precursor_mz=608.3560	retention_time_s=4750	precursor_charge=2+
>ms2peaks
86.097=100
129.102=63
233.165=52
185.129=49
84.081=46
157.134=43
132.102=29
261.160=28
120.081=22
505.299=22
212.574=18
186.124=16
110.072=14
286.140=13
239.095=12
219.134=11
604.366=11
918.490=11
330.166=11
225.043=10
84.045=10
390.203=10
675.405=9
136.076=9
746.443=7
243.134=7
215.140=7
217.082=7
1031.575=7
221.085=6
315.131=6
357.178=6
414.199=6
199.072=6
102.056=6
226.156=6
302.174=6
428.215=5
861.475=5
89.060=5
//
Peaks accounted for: 132.102 = y1 | 219.134 = y2 | 505.299 = y5 | 604.366 = y6 | 675.405 = y7 | 746.443 = y8 | 861.475 = y9 | 918.490 = y10 | 1031.575 = y11 | 185.129 = b2 | 302.174 = y3-H2O | 157.134 = a2 | 186.124 = int GK | 286.140 = int LGD | 315.131 = int GDAA | 357.178 = int LGDA | 84.081 = imm. K-NH3 | 86.097 = imm. L/I
Possible peptides:
1) ALLGDAAVGKTSL	firm
Modifications: none; Elemental formula: C53H94N14O18; Theoretical neutral mass: 1214.6871 Da; Error: +8.5 ppm; Backbone bonds with an ion: 9 of 12; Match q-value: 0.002; Source protein: Ras-related protein Rab-42 (RAB42, Q8N4Z0); Taxon: Homo sapiens; Observed mass: 1214.697 Da; Residues whose order the peaks leave open: A1-L2, G9-T11

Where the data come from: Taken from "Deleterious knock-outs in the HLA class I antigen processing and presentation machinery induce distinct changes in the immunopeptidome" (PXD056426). The sample is from Homo sapiens. Sample details: strain: HAP1; material: cultured cells; extract: HLA class I immunopeptides (W6/32 immunoprecipitation). No protease step here; the peptides were measured undigested. Peptides were fragmented with HCD and the spectra were recorded on Q Exactive HF.